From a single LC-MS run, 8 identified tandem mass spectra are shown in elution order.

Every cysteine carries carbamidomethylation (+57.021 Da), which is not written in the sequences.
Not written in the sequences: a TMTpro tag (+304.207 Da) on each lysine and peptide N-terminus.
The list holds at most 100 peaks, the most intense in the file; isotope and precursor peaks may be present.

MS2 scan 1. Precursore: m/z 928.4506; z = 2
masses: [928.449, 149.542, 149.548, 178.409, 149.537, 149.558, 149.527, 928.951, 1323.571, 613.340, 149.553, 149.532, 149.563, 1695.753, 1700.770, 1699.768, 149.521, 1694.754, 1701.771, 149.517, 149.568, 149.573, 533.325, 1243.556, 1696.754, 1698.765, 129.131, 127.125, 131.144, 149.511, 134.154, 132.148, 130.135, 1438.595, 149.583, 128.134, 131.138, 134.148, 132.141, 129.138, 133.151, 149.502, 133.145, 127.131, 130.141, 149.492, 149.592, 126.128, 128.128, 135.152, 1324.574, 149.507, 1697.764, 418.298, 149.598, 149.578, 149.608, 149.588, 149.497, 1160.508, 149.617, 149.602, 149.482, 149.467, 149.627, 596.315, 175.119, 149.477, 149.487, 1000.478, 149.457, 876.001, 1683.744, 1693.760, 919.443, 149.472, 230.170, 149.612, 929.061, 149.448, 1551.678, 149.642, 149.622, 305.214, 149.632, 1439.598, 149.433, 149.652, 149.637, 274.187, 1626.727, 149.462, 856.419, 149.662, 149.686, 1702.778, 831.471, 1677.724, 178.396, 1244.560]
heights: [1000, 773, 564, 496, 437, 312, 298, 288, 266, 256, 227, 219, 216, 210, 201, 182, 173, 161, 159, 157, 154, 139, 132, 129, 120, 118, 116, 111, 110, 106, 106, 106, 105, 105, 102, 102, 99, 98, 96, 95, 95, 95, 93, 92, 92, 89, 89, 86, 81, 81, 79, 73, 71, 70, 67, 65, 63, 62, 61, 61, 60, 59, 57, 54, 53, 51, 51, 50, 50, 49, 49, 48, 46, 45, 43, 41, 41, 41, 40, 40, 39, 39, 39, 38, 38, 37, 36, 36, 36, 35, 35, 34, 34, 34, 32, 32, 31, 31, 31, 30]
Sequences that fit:
* LDYCGGSGEPGGVQR: 0.90
Precursor error: +0.6 ppm
Source protein: SH2 domain-containing adapter protein B (SHB, Q15464)
Organism: Homo sapiens
Marked peaks:
parent(2+) 928.449
parent(2+) M+1 928.951
y13 1323.571
y6 613.340
b2 533.325
b9 1243.556
tag reporter 129.131
tag reporter 127.125
tag reporter 131.144
tag reporter 134.154
tag reporter 132.148
tag reporter 130.135
y14 1438.595
tag reporter 128.134
tag reporter 131.138
tag reporter 134.148
tag reporter 132.141
tag reporter 129.138
tag reporter 133.151
tag reporter 133.145
tag reporter 127.131
tag reporter 130.141
tag reporter 126.128
tag reporter 128.128
tag reporter 135.152
y13 M+1 1324.574
b1 418.298
y12 1160.508
y6-17 596.315
y1 175.119
y11 1000.478
parent-18(2+) 919.443
intact tag 305.214
y14 M+1 1439.598
b4 856.419
b9 M+1 1244.560

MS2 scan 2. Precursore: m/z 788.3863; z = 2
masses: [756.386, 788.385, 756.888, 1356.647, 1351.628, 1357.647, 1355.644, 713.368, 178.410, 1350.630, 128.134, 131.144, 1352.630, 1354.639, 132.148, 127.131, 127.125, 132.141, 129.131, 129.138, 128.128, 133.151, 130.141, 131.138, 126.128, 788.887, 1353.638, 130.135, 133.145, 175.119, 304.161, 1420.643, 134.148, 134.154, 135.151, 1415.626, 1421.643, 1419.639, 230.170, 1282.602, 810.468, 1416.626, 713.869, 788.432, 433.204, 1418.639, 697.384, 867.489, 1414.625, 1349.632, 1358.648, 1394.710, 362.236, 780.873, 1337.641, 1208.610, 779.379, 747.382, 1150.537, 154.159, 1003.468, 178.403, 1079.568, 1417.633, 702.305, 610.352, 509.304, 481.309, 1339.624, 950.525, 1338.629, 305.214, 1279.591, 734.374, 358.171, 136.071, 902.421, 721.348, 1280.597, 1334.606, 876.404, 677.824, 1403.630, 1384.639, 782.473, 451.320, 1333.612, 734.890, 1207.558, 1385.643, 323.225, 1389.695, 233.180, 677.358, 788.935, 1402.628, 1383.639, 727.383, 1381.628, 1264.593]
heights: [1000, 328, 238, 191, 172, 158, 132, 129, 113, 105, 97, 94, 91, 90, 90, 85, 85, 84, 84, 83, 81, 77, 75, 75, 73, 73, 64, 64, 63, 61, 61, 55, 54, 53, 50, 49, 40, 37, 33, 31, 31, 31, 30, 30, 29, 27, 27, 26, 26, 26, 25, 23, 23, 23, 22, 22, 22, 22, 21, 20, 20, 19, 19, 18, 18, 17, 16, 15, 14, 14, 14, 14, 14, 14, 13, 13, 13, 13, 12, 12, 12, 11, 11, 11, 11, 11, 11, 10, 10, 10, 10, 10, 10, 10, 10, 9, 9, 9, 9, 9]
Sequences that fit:
* GFTSLGM[+15.9949]EEER: 0.90
Precursor error: +0.6 ppm
Source protein: Conserved oligomeric Golgi complex subunit 3 (COG3, Q96JB2)
Organism: Homo sapiens
Marked peaks:
parent-64(2+) 756.386
parent(2+) 788.385
parent-64(2+) M+1 756.888
tag reporter 128.134
tag reporter 131.144
tag reporter 132.148
tag reporter 127.131
tag reporter 127.125
tag reporter 132.141
tag reporter 129.131
tag reporter 129.138
tag reporter 128.128
tag reporter 133.151
tag reporter 130.141
tag reporter 131.138
tag reporter 126.128
parent(2+) M+1 788.887
tag reporter 130.135
tag reporter 133.145
y1 175.119
y2 304.161
tag reporter 134.148
tag reporter 134.154
tag reporter 135.151
b5 810.468
y3 433.204
b4 697.384
b6 867.489
b1 362.236
b9-64 1208.610
parent-18(2+) 779.379
y10-64 1150.537
y9-64 1003.468
b8-64 1079.568
y6-64 702.305
b3 610.352
b2 509.304
a2 481.309
b7-64 950.525
intact tag 305.214
y8-64 902.421
b10-18 M+1 1384.639
a5 782.473
b10-18 M+2 1385.643
b10-18 1383.639

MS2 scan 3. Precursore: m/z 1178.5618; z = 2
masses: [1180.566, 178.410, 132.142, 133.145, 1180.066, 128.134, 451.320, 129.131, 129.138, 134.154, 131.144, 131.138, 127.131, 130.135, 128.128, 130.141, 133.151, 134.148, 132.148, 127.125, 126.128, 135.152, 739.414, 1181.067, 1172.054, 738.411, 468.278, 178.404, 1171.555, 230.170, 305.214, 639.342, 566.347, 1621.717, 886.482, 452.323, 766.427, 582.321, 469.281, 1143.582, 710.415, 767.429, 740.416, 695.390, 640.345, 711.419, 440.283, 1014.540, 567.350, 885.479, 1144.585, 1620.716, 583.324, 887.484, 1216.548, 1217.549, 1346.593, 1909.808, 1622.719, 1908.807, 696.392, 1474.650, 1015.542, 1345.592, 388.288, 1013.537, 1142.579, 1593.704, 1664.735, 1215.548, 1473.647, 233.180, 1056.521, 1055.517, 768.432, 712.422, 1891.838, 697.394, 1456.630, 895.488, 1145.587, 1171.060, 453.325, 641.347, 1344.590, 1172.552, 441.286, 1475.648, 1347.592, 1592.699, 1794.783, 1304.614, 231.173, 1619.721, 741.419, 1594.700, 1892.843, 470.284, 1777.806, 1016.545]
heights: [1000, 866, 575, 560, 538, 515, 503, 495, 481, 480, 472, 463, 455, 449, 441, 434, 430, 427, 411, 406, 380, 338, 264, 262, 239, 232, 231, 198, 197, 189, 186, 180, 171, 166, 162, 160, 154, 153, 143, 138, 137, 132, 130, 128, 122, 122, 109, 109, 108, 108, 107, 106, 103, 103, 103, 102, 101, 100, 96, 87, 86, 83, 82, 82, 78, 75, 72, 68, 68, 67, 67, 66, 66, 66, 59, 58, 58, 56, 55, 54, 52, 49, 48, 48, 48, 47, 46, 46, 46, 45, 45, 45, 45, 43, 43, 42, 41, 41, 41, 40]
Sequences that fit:
* YNGVFQECCQAEDK: 0.99
Precursor error: -1.3 ppm
Source protein: Albumin (ALB, P02769)
Organism: Bos taurus
Marked peaks:
tag reporter 132.142
tag reporter 133.145
tag reporter 128.134
y1 451.320
tag reporter 129.131
tag reporter 129.138
tag reporter 134.154
tag reporter 131.144
tag reporter 131.138
tag reporter 127.131
tag reporter 130.135
tag reporter 128.128
tag reporter 130.141
tag reporter 133.151
tag reporter 134.148
tag reporter 132.148
tag reporter 127.125
tag reporter 126.128
tag reporter 135.152
b4 738.411
b1 468.278
intact tag 305.214
b3 639.342
y2 566.347
y1 M+1 452.323
y4 766.427
b2 582.321
b1 M+1 469.281
a4 710.415
y4 M+1 767.429
y3 695.390
b3 M+1 640.345
a4 M+1 711.419
a1 440.283
y2 M+1 567.350
b5 885.479
b2 M+1 583.324
y3 M+1 696.392
b6 1013.537
b7 1142.579
y4 M+2 768.432
a4 M+2 712.422
y3 M+2 697.394
y1 M+2 453.325
b3 M+2 641.347
a1 M+1 441.286
b1 M+2 470.284

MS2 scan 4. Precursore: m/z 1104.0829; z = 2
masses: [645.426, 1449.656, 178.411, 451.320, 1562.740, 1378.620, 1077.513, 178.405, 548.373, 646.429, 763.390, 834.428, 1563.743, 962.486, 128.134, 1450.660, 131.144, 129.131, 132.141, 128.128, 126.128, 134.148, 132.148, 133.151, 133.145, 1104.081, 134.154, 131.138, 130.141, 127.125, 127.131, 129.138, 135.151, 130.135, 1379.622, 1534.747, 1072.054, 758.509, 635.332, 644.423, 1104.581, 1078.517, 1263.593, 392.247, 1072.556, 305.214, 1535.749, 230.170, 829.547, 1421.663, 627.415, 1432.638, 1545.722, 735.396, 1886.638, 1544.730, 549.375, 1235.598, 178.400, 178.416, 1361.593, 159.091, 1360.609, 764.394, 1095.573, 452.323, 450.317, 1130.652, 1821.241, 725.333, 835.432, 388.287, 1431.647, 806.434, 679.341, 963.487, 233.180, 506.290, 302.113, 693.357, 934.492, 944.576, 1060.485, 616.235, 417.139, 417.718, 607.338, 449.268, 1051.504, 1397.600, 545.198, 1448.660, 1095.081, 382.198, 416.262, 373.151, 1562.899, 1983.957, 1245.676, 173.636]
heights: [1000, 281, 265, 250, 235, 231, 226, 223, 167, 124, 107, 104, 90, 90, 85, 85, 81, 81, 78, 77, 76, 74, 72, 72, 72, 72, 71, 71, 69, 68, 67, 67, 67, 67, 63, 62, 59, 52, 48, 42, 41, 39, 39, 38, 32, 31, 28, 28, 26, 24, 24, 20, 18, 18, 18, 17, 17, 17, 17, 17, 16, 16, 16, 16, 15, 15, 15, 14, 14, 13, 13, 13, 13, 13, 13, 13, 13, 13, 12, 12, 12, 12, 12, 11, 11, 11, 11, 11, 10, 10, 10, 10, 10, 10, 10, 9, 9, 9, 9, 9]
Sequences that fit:
* SGGEQAQDWDALPPK: 0.99
Precursor error: -0.1 ppm
Source protein: Ribosomal RNA small subunit methyltransferase NEP1 (EMG1, Q92979)
Organism: Homo sapiens
Marked peaks:
y3 645.426
b11 1449.656
y1 451.320
b12 1562.740
b10 1378.620
b8 1077.513
y2 548.373
y3 M+1 646.429
b5 763.390
b6 834.428
b12 M+1 1563.743
b7 962.486
tag reporter 128.134
b11 M+1 1450.660
tag reporter 131.144
tag reporter 129.131
tag reporter 132.141
tag reporter 128.128
tag reporter 126.128
tag reporter 134.148
tag reporter 132.148
tag reporter 133.151
tag reporter 133.145
parent(2+) 1104.081
tag reporter 134.154
tag reporter 131.138
tag reporter 130.141
tag reporter 127.125
tag reporter 127.131
tag reporter 129.138
tag reporter 135.151
tag reporter 130.135
b10 M+1 1379.622
a12 1534.747
y4 758.509
b4 635.332
parent(2+) M+1 1104.581
b8 M+1 1078.517
b9 1263.593
b1 392.247
intact tag 305.214
a12 M+1 1535.749
y5 829.547
a11 1421.663
y3-18 627.415
b11-17 1432.638
b12-17 1545.722
a5 735.396
b12-18 1544.730
y2 M+1 549.375
a9 1235.598
b10-17 1361.593
immonium W 159.091
b10-18 1360.609
b5 M+1 764.394
parent-17(2+) 1095.573
y1 M+1 452.323
y7 1130.652
b6 M+1 835.432
b11-18 1431.647
a6 806.434
b7 M+1 963.487
b3 506.290
internal DW 302.113
a7 934.492
y6 944.576
b8-17 1060.485
internal DWD 417.139
a4 607.338
b2 449.268
internal QDWD 545.198
parent-18(2+) 1095.081
internal WDA 373.151
y8 1245.676

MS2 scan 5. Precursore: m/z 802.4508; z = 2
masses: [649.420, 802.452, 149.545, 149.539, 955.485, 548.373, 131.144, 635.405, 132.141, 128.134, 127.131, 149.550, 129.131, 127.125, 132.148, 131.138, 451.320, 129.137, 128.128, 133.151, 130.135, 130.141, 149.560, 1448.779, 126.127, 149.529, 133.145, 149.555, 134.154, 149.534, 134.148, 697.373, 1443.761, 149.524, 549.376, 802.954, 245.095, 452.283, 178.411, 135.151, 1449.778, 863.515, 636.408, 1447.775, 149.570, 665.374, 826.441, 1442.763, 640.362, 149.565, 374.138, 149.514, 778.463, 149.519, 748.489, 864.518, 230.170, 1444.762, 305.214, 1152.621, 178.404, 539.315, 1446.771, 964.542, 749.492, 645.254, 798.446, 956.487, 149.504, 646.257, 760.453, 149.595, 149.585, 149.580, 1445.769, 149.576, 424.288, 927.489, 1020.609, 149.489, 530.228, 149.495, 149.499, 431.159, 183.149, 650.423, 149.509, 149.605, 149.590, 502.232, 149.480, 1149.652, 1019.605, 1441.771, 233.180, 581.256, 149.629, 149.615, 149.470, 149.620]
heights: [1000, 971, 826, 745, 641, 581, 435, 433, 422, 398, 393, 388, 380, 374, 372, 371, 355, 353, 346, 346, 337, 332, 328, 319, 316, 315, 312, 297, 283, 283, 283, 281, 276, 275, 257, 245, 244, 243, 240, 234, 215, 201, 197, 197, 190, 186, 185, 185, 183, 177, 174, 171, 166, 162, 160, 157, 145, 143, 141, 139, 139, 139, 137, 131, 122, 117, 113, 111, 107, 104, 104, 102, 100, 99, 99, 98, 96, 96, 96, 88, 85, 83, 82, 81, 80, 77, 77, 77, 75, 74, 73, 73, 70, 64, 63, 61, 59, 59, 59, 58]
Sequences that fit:
* FSTWEPTK: 0.99
Precursor error: -2.0 ppm
Source protein: Ubiquitin carboxyl-terminal hydrolase 22 (USP22, Q9UPT9)
Organism: Homo sapiens
Marked peaks:
y3 649.420
parent(2+) 802.452
b5 955.485
tag reporter 131.144
tag reporter 132.141
tag reporter 128.134
tag reporter 127.131
tag reporter 129.131
tag reporter 127.125
tag reporter 132.148
tag reporter 131.138
y1 451.320
tag reporter 129.137
tag reporter 128.128
tag reporter 133.151
tag reporter 130.135
tag reporter 130.141
tag reporter 126.127
tag reporter 133.145
tag reporter 134.154
tag reporter 134.148
parent(2+) M+1 802.954
b1 452.283
tag reporter 135.151
b4 826.441
b3 640.362
y4 778.463
intact tag 305.214
y7 1152.621
b2 539.315
y5 964.542
a4 798.446
b5 M+1 956.487
y4-18 760.453
a1 424.288
a5 927.489
y3 M+1 650.423

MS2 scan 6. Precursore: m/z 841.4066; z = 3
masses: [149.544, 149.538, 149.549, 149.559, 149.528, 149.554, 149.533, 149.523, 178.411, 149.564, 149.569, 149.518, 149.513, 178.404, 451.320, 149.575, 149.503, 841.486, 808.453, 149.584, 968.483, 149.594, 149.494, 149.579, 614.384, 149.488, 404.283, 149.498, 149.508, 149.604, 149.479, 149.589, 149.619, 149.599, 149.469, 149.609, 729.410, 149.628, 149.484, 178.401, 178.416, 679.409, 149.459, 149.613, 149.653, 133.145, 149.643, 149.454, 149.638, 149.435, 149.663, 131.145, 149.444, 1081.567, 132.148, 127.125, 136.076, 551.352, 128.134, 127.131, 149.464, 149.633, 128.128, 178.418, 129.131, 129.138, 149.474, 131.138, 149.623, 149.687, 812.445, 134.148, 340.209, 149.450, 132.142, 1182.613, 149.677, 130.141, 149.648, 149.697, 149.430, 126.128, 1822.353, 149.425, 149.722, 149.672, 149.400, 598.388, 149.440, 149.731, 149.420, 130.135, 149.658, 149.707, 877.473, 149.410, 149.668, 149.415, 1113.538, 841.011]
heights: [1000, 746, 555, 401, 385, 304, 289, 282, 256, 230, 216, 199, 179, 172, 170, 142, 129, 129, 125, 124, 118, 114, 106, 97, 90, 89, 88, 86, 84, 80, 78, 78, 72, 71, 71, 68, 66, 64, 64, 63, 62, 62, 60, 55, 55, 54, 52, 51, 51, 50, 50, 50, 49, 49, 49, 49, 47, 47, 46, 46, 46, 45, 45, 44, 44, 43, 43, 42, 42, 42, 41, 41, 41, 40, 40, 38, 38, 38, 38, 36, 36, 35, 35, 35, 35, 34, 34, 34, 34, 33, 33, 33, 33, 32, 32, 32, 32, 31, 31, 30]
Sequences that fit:
* VFQECLTYDGEM[+15.9949]DYK: 0.90
Precursor error: -0.9 ppm
Source protein: Serine/threonine-protein phosphatase 2A regulatory subunit B'' subunit gamma (PPP2R3C, Q969Q6)
Organism: Homo sapiens
Marked peaks:
y1 451.320
b4 808.453
b5 968.483
y2 614.384
b1 404.283
y3 729.410
b3 679.409
tag reporter 133.145
tag reporter 131.145
b6 1081.567
tag reporter 132.148
tag reporter 127.125
immonium Y 136.076
b2 551.352
tag reporter 128.134
tag reporter 127.131
tag reporter 128.128
tag reporter 129.131
tag reporter 129.138
tag reporter 131.138
y4-64 812.445
tag reporter 134.148
tag reporter 132.142
b7 1182.613
tag reporter 130.141
tag reporter 126.128
tag reporter 130.135
y7-64 1113.538

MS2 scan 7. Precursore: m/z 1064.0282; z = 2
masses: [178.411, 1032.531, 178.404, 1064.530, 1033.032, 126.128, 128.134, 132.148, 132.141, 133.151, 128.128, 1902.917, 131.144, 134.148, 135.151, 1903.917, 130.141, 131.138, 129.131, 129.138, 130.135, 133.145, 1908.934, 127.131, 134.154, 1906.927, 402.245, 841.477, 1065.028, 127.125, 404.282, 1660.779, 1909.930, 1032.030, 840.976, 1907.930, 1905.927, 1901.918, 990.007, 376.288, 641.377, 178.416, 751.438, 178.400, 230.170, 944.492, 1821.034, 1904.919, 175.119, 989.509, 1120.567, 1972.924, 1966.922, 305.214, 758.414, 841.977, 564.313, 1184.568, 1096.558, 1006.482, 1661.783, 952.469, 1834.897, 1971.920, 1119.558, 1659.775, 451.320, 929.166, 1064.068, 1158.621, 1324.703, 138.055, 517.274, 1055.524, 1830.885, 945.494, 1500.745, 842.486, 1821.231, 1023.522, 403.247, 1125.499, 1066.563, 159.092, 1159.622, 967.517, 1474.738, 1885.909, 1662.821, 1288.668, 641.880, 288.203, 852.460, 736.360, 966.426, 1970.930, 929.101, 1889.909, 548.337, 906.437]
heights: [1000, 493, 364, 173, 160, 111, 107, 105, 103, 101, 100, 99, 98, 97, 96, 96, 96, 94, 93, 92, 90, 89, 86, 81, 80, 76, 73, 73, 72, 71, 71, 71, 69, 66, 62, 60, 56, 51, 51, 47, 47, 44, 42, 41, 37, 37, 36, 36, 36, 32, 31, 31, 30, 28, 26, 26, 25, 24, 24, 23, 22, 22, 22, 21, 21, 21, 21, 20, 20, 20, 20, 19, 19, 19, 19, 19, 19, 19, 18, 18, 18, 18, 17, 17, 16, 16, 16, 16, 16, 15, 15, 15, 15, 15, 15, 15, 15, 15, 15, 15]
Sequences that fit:
* VCM[+15.9949]EETLWLQDNIR: 0.90
Precursor error: -2.0 ppm
Source protein: Integrin alpha-6 (ITGA6, P23229)
Organism: Homo sapiens
Marked peaks:
tag reporter 126.128
tag reporter 128.134
tag reporter 132.148
tag reporter 132.141
tag reporter 133.151
tag reporter 128.128
tag reporter 131.144
tag reporter 134.148
tag reporter 135.151
tag reporter 130.141
tag reporter 131.138
tag reporter 129.131
tag reporter 129.138
tag reporter 130.135
tag reporter 133.145
tag reporter 127.131
tag reporter 134.154
y3 402.245
tag reporter 127.125
b1 404.282
parent-64(2+) 1032.030
a1 376.288
y7 944.492
y1 175.119
intact tag 305.214
y6 758.414
b2 564.313
b6-64 1006.482
y13-64 1659.775
y9 1158.621
y4 517.274
parent-17(2+) 1055.524
y7 M+1 945.494
y3 M+1 403.247
immonium W 159.092
y9 M+1 1159.622
y2 288.203

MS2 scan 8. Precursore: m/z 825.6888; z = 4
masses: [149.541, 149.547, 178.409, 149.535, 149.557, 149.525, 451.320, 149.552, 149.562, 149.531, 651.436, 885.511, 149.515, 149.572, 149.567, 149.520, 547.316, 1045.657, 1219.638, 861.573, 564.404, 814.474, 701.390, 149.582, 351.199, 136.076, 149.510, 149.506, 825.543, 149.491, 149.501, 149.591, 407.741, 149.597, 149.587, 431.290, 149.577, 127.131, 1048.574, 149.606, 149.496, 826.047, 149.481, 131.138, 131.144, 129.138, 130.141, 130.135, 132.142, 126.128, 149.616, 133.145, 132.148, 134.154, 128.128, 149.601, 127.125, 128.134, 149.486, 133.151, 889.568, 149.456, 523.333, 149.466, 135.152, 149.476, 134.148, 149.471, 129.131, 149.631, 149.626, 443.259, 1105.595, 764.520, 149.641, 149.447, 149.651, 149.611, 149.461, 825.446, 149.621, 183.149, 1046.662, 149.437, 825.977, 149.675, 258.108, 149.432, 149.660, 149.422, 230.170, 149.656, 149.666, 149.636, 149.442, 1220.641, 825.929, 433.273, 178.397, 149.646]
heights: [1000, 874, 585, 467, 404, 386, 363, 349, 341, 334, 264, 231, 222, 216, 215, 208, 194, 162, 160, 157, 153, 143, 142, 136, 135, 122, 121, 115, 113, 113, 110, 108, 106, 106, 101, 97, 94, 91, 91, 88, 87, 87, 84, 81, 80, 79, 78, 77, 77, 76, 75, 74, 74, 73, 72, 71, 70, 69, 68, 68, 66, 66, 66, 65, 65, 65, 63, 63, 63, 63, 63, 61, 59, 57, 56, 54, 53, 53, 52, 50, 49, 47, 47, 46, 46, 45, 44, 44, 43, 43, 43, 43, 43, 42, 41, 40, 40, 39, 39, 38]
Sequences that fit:
* QNPGLAYGNPYSGIQESSSPSPLSIK: 0.99
Precursor error: -2.1 ppm
Source protein: Calcium-binding and coiled-coil domain-containing protein 2 (CALCOCO2, Q13137)
Organism: Homo sapiens
Marked peaks:
y1 451.320
y3 651.436
b6 885.511
b2 547.316
y7 1045.657
b9 1219.638
y5 861.573
y2 564.404
b5 814.474
b4 701.390
immonium Y 136.076
y5(2+) 431.290
tag reporter 127.131
b7 1048.574
tag reporter 131.138
tag reporter 131.144
tag reporter 129.138
tag reporter 130.141
tag reporter 130.135
tag reporter 132.142
tag reporter 126.128
tag reporter 133.145
tag reporter 132.148
tag reporter 134.154
tag reporter 128.128
tag reporter 127.125
tag reporter 128.134
tag reporter 133.151
y7(2+) 523.333
tag reporter 135.152
tag reporter 134.148
tag reporter 129.131
b8 1105.595
y4 764.520
y7 M+1 1046.662
b9 M+1 1220.641
b1 433.273

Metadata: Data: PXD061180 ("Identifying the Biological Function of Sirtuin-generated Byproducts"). Sample species: Homo sapiens. Experimental condition: strain: HCT116; material: cell lysate; extract: soluble fraction after 48-58 °C heat gradient; multiplexed treatments: water control, O-acetyl-ADP-ribose, ADP-ribose, nicotinamide, NAD, AMP (1 mM each). For digestion, trypsin was used. Data were collected with HCD fragmentation on Orbitrap Fusion Lumos.